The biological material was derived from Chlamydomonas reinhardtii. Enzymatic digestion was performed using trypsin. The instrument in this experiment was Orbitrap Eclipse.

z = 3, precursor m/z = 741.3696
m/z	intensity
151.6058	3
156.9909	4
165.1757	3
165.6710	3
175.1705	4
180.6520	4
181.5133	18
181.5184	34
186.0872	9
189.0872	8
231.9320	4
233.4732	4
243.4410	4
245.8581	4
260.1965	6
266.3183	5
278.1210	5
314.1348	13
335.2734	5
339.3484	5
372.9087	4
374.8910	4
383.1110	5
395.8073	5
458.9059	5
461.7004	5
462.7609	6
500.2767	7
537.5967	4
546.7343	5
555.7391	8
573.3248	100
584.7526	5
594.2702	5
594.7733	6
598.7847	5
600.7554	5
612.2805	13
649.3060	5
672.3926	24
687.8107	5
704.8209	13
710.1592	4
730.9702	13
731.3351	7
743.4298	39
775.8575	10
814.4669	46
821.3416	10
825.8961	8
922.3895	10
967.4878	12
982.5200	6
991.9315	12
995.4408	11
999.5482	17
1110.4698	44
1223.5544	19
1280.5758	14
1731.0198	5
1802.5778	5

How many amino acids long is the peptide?
Peptide length = 21 residues.

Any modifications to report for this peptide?
None.

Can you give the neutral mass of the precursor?
2221.087 Da, i.e. (m/z − 1.00728) × 3.

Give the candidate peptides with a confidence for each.
- TSTPDRSSYDIGQAAVPTDLK: 0.99

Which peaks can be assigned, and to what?
186.0872 internal GQ; 189.0872 b2; 260.1965 y2; 314.1348 internal TPD; 462.7609 y9-H2O^2; 500.2767 y10^2; 546.7343 b10-H2O^2; 555.7391 b10^2; 573.3248 y5; 612.2805 b11^2; 672.3926 y6; 704.8209 b13^2; 731.3351 b14-H2O^2; 743.4298 y7; 775.8575 b15^2; 814.4669 y8; 982.5200 y10-NH3; 995.4408 b9; 999.5482 y10; 1110.4698 b10; 1223.5544 b11; 1280.5758 b12

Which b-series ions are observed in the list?
b2, b9, b10, b11, b12, b13 and b15.

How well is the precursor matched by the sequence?
That is an error of +0.3 ppm, since the calculated m/z is 741.3694.

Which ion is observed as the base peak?
The peak at m/z 573.3248 comes from y5, that is, the last 5 residues (PTDLK), charge 1+.

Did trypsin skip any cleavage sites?
1 (after R6).